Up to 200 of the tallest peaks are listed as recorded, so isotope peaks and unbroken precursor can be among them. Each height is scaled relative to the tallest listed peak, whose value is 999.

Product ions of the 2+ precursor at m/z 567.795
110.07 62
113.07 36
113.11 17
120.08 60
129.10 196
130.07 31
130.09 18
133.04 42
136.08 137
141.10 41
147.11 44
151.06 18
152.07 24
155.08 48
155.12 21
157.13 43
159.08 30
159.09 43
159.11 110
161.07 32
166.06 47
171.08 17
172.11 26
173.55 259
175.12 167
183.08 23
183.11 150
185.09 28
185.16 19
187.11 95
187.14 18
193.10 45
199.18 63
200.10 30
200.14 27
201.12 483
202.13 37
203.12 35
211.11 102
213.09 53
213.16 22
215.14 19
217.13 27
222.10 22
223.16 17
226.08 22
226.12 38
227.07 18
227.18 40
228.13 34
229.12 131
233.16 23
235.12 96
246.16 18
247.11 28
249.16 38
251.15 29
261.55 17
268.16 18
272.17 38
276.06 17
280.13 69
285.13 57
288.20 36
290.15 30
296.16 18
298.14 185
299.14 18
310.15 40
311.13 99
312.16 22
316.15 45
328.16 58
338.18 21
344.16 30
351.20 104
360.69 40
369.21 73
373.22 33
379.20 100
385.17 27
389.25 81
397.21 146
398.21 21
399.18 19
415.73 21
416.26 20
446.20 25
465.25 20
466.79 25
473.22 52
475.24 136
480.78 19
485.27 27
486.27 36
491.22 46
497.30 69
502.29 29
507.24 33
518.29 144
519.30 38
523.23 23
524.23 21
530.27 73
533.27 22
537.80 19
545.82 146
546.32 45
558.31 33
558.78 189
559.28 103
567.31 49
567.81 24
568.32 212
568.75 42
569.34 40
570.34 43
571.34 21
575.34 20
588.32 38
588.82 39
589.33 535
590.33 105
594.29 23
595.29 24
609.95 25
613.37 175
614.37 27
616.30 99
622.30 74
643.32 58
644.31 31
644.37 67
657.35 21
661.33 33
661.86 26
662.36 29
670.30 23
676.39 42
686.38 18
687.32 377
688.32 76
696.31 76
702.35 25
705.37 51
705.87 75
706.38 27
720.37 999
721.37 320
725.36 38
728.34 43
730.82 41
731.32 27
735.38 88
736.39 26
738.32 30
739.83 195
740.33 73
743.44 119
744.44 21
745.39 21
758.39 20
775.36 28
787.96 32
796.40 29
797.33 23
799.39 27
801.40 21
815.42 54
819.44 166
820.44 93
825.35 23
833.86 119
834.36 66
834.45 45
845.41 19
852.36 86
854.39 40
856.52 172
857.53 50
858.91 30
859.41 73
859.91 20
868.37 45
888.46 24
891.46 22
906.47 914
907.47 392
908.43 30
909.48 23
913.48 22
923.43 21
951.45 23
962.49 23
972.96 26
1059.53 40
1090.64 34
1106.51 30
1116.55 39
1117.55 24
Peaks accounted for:
y1 +R	175.12
y2 +I	288.20
y3 +T	389.25
y4 +E	518.29
y5 +A	589.33
y6 +M	720.37
y6^2	360.69
y7 +V	819.44
y8 +S	906.47
b2 +EV	229.12
b3 +S	316.15
y8-H2O	888.46
b2-H2O	211.11
b3-H2O	298.14
b4-H2O	397.21
a2	201.12
precursor-H2O^2	558.78
internal VS-CO	159.11
internal VS	187.11
internal TI-CO	187.14
internal TI	215.14
a2 isotope	202.13
b3-H2O isotope	299.14
b4-H2O isotope	398.21
y4 isotope	519.30
precursor-H2O^2 isotope	559.28
y5 isotope	590.33
y6 isotope	721.37
y7 isotope	820.44
y8 isotope	907.47
Leading candidate: EVSVMAETIR, 99%
Intensity explained: 41%
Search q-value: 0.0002
From protein: 3'-5' exoribonuclease HELZ2 (Helz2, E9QAM5)
Protein positions: 398-407
Species: Mus musculus
Neutral mass: 1133.575 Da
Residues the ladder does not order: E1-V2

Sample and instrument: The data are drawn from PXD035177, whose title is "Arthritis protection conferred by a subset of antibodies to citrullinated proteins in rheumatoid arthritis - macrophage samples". organism=Mus musculus. The study tests whether monoclonal anti-citrullinated protein antibodies from rheumatoid arthritis patients are pathogenic or protective in mouse arthritis models. For this dataset, proteins from LPS-stimulated mouse macrophages were immunoprecipitated with biotinylated monoclonal antibodies (E4, the L2 antibody and the E4 mutant) to compare which proteins each antibody binds. The sample: material: macrophage protein extract; treatment: LPS stimulation overnight; dose: 500 ng/ml LPS; extract: immunoprecipitation with biotinylated monoclonal antibody. Proteins were cut into peptides with trypsin. Setup: Orbitrap Fusion Lumos, HCD.